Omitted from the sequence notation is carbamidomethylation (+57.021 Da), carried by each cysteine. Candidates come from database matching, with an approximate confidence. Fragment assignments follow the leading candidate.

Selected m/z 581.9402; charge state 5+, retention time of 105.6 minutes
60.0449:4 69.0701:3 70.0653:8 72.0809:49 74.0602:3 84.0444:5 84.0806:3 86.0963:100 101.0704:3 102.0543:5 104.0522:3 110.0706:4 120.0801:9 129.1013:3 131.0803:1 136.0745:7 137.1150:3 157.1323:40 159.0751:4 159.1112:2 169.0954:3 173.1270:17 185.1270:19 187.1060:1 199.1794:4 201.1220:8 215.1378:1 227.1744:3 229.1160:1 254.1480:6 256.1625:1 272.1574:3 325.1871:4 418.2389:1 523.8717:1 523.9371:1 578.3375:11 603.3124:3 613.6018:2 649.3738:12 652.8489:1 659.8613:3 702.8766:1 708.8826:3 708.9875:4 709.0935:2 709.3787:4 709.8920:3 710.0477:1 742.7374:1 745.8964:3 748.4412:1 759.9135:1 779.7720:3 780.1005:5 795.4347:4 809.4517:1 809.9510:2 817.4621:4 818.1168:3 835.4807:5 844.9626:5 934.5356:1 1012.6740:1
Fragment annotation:
m/z 60.0449: immonium S
m/z 72.0809: immonium V
m/z 74.0602: y1++
m/z 84.0444: immonium Q-NH3
m/z 84.0806: immonium K-NH3
m/z 86.0963: immonium L/I
m/z 101.0704: immonium Q
m/z 110.0706: immonium H
m/z 120.0801: immonium F
m/z 129.1013: y1-H2O+
m/z 131.0803: internal AS-CO
m/z 157.1323: a2+
m/z 159.0751: internal AS
m/z 159.1112: internal VS-CO
m/z 169.0954: internal VS-H2O
m/z 173.1270: internal SI-CO
m/z 185.1270: b2+
m/z 187.1060: internal VS
m/z 199.1794: internal IL-CO
m/z 201.1220: internal SI
m/z 227.1744: internal IL
m/z 229.1160: internal DL
m/z 254.1480: internal LAS-H2O
m/z 256.1625: b3+
m/z 272.1574: internal LAS
m/z 325.1871: y6++
m/z 418.2389: y8++
m/z 578.3375: y5+
m/z 649.3738: y6+
m/z 748.4412: y7+
m/z 779.7720: y21+++
m/z 780.1005: y21+++ isotope
m/z 817.4621: y22+++
m/z 835.4807: y8+
m/z 934.5356: y9+
Top candidate: ALASILLQDHIRDLDVVVVSVAGAFRK (90%)
Modifications: none
Molecular formula: C131H221N37O37
Monoisotopic mass: 2904.6549 Da
Precursor mass error: +3.3 ppm
Backbone bonds with an ion: 10 of 26
Protein's organism: Homo sapiens

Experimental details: The material is from Homo sapiens. The sample: strain: U2OS; material: cells; method: SILAC labelling, Q Exactive. Digestion enzyme: trypsin. Tandem mass spectra were obtained by HCD.